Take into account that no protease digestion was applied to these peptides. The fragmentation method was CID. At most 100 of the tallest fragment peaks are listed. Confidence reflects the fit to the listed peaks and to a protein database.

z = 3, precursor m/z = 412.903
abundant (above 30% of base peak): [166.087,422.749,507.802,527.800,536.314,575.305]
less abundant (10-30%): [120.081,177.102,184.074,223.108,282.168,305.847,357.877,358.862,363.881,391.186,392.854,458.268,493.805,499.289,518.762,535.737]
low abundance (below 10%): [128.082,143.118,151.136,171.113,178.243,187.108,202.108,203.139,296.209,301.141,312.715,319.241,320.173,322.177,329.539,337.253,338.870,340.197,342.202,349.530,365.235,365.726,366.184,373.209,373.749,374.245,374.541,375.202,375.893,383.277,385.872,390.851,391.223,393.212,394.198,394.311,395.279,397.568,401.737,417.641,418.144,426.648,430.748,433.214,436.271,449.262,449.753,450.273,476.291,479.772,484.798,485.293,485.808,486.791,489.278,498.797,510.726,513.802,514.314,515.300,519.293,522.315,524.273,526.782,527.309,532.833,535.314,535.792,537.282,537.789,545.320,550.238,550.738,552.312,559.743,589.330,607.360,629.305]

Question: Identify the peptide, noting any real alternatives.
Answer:
1. RRRIFDAVGF [near certain]

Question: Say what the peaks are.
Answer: b9^2+ = 536.314 | b8^2+ = 507.802 | b9-NH3^2+ = 527.800 | b6^2+ = 422.749 | y1 = 166.087 | y2 = 223.108 | b7^2+ = 458.268 | b8-NH3^2+ = 499.289 | imm(F) = 120.081 | b9-H2O^2+ = 527.309 | b7-NH3^2+ = 449.753 | y4 = 393.212 | b8-H2O^2+ = 498.797 | int. AV-CO = 143.118 | int. AV = 171.113 | y4-H2O = 375.202 | b5^2+ = 365.235 | b7-H2O^2+ = 449.262 | y3 = 322.177

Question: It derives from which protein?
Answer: Neurochondrin (NCDN, Q9UBB6), residues 73 to 82.

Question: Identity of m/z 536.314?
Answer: The ion b9^2+ gives the peak at m/z 536.314; it corresponds to the first 9 residues (RRRIFDAVG), charge 2+.